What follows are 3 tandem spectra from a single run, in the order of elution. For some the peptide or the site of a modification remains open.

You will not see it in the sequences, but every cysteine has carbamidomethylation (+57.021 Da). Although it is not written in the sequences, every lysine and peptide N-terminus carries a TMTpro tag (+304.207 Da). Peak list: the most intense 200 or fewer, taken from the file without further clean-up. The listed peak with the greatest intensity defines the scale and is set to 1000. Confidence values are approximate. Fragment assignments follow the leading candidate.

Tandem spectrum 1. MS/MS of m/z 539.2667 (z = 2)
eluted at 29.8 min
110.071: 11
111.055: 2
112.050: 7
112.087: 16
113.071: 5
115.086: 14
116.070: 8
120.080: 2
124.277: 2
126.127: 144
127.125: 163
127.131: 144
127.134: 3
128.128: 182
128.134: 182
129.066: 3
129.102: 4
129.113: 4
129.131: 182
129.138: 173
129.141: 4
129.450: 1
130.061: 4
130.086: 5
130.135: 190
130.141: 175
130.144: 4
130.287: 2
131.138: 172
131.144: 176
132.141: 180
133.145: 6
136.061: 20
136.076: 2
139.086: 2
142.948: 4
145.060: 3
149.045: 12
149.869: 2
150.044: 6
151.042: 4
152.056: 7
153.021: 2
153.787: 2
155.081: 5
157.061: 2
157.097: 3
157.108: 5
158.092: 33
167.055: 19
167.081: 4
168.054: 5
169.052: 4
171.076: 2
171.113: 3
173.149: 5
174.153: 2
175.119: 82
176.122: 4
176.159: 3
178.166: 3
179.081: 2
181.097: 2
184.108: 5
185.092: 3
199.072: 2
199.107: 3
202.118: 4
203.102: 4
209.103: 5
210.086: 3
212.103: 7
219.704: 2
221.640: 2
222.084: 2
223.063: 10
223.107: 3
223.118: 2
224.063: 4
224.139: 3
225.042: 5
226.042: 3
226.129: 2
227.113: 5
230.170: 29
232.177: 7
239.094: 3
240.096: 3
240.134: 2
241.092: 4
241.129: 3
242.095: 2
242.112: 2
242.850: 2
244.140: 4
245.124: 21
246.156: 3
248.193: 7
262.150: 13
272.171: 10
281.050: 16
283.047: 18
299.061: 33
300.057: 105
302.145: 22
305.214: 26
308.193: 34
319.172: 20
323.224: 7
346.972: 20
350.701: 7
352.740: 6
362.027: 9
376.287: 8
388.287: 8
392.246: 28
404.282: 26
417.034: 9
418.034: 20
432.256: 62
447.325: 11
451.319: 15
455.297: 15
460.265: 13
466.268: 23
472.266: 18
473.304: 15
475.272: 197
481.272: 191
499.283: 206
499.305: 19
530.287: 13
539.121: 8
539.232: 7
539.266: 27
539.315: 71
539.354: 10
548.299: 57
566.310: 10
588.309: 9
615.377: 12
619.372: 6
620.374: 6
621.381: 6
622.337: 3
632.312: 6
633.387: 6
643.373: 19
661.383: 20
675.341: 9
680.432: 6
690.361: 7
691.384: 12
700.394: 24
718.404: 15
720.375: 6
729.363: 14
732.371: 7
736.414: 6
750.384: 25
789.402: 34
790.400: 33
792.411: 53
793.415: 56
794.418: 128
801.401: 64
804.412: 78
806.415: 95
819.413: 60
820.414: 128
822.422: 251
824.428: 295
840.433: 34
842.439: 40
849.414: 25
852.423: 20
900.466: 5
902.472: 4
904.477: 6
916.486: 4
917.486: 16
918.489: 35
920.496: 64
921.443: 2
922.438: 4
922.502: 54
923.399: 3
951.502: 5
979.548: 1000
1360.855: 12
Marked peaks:
| m/z | ion |
|---|---|
| 175.119 | y_1+ +R |
| 262.150 | y_2+ +S |
| 319.172 | y_3+ +G |
| 432.256 | y_4+ +L |
| 392.246 | b_1+ +S |
| 157.108 | y_1-H2O+ |
| 158.092 | y_1-NH3+ |
| 244.140 | y_2-H2O+ |
| 245.124 | y_2-NH3+ |
| 302.145 | y_3-NH3+ |
| 588.309 | y_6-H3PO4+ |
| 548.299 | b_3-H3PO4+ |
| 661.383 | b_4-H3PO4+ |
| 718.404 | b_5-H3PO4+ |
| 539.266 | parent++ |
| 112.087 | imm(R-NH3) |
| 129.113 | imm(R) |
| 305.214 | intact tag |
| 126.127 | reporter ion |
| 127.125 | reporter ion |
| 127.131 | reporter ion |
| 127.134 | reporter ion |
| 128.128 | reporter ion |
| 128.134 | reporter ion |
| 129.131 | reporter ion |
| 129.138 | reporter ion |
| 129.141 | reporter ion |
| 130.135 | reporter ion |
| 130.141 | reporter ion |
| 130.144 | reporter ion |
| 131.138 | reporter ion |
| 131.144 | reporter ion |
| 132.141 | reporter ion |
| 133.145 | reporter ion |
| 176.122 | y_1+ M+1 |
Likeliest peptide: SSS[Phospho]LGSR
Estimated confidence: 55%
Close rivals: SS[Phospho]SLGSR 35%; something else 10%
The site of the modification is ambiguous.
Protein match: Serine/threonine-protein kinase MRCK beta (Cdc42bpb, Q7TT50)
Protein's organism: Mus musculus
Observed mass: 1076.519 Da

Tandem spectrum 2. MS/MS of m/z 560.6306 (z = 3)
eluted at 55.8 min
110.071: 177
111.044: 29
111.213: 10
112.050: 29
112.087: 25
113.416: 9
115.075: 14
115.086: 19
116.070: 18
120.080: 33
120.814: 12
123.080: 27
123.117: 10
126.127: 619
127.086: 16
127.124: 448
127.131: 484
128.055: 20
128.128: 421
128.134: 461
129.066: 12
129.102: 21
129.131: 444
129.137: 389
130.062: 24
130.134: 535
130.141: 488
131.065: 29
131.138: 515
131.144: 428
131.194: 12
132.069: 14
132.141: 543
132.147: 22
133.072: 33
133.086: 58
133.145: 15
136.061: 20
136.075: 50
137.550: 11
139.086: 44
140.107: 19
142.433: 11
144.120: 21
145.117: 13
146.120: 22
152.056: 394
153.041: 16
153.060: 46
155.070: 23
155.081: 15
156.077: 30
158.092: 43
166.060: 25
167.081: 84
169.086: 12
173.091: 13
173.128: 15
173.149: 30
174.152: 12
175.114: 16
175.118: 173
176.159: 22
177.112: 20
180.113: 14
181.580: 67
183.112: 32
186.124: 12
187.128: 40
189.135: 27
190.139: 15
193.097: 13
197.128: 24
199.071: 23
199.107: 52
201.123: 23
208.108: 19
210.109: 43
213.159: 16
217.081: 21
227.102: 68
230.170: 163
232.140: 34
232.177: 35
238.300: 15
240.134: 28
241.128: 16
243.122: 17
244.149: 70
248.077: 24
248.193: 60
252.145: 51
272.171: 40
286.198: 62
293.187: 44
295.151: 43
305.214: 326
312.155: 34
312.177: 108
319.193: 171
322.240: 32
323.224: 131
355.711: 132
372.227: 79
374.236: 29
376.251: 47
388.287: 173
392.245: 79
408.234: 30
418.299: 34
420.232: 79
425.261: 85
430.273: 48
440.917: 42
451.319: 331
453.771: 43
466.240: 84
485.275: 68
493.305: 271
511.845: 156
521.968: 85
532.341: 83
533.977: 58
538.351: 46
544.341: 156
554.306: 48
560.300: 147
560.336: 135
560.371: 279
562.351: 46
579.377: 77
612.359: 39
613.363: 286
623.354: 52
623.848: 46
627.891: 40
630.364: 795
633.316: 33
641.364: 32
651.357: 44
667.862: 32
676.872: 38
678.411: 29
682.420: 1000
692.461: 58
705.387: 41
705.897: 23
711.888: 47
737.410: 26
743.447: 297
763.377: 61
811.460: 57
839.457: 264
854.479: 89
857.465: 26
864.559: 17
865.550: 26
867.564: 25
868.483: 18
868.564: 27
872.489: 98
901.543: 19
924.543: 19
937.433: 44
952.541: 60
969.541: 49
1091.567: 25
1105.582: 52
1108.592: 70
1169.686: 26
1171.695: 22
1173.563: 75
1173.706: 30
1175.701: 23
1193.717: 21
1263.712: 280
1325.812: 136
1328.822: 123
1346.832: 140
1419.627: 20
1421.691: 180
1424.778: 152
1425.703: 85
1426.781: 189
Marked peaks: no ion series assigned
Likeliest peptide: unassigned
Observed mass: 1678.870 Da

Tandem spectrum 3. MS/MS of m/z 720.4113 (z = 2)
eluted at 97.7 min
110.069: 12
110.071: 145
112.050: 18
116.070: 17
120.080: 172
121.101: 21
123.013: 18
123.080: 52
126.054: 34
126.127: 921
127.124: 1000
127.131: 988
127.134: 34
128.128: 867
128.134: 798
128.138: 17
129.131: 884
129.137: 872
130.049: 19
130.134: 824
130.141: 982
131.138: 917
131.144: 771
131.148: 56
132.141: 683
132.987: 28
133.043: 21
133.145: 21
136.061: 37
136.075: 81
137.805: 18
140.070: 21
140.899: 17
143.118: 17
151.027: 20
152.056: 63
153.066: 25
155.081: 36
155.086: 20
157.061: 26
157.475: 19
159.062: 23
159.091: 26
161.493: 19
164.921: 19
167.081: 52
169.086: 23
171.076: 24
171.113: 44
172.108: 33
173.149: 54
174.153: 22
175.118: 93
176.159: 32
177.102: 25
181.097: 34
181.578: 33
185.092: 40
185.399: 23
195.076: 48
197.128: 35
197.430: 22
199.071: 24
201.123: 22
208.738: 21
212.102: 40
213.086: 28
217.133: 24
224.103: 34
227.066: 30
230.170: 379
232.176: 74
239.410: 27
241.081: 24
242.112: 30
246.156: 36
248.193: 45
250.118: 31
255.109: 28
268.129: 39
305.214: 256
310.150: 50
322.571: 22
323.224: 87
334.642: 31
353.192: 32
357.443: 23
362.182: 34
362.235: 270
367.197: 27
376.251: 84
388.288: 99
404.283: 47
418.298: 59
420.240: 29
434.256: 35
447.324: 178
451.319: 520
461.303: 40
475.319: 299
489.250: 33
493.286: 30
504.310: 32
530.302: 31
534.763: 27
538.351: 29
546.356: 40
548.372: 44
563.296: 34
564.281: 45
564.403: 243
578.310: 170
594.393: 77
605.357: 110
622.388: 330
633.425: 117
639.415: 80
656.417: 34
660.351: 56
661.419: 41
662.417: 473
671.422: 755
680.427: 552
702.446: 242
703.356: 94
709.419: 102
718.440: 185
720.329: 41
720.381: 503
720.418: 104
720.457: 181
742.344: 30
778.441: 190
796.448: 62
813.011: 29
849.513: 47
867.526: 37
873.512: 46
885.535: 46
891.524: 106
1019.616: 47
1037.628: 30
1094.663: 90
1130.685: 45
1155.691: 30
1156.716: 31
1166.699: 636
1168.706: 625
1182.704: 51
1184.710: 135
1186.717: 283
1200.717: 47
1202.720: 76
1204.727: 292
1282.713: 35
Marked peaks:
| m/z | ion |
|---|---|
| 451.319 | y_1+ +K |
| 564.403 | y_2+ +L |
| 362.235 | b_1+ +G |
| 475.319 | b_2+ +I |
| 622.388 | b_3+ +F |
| 709.419 | b_4+ +S |
| 633.425 | y_3-H3PO4+ |
| 867.526 | y_5-H3PO4+ |
| 778.441 | b_5-H3PO4+ |
| 891.524 | b_6-H3PO4+ |
| 447.324 | a_2+ |
| 594.393 | a_3+ |
| 671.422 | parent-H3PO4++ |
| 120.080 | imm(F) |
| 305.214 | intact tag |
| 126.127 | reporter ion |
| 127.124 | reporter ion |
| 127.131 | reporter ion |
| 127.134 | reporter ion |
| 128.128 | reporter ion |
| 128.134 | reporter ion |
| 128.138 | reporter ion |
| 129.131 | reporter ion |
| 129.137 | reporter ion |
| 130.134 | reporter ion |
| 130.141 | reporter ion |
| 131.138 | reporter ion |
| 131.144 | reporter ion |
| 131.148 | reporter ion |
| 132.141 | reporter ion |
| 133.145 | reporter ion |
Likeliest peptide: GIFSS[Phospho]LK
Estimated confidence: 85%
Close rivals: something else 15%
Elemental formula: C51[13C]14H109N10[15N]4O19P
Protein match: Rho guanine nucleotide exchange factor TIAM2 (Tiam2, Q6ZPF3)
Protein's organism: Mus musculus
Observed mass: 1438.808 Da

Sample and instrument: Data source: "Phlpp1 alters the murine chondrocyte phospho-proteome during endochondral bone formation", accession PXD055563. Sample: Mus musculus. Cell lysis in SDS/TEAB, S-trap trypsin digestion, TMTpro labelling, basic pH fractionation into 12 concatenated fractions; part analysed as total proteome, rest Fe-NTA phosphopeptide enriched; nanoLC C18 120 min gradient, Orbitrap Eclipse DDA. Proteolysis: trypsin.